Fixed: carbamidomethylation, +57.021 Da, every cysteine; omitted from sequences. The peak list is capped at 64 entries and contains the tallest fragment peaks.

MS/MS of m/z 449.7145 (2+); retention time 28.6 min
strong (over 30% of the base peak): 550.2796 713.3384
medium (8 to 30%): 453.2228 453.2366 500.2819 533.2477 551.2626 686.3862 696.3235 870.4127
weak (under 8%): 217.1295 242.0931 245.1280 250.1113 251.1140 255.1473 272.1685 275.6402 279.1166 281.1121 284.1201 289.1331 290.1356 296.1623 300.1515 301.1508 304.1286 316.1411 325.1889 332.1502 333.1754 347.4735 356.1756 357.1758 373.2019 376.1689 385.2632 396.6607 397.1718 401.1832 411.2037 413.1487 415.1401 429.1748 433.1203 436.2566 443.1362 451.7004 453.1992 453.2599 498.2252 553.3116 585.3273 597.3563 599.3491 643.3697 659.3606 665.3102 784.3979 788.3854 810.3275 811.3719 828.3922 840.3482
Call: ANYPFMR (80%)
Precursor neutral mass: 897.414 Da
Assignments: 217.1295 internal PF-CO, 245.1280 internal PF, 275.6402 y4(2+), 279.1166 internal FM, 289.1331 y2-NH3, 357.1758 y5(2+), 376.1689 internal PFM, 429.1748 b4-NH3, 453.2228 y3, 533.2477 y4-NH3, 550.2796 y4, 696.3235 y5-NH3, 713.3384 y5

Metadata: The sample is from Caulobacter vibrioides NA1000. Experimental condition: strain: NA1000; medium: PYE. Digestion enzyme: trypsin. Mass spectrometer: timsTOF Pro.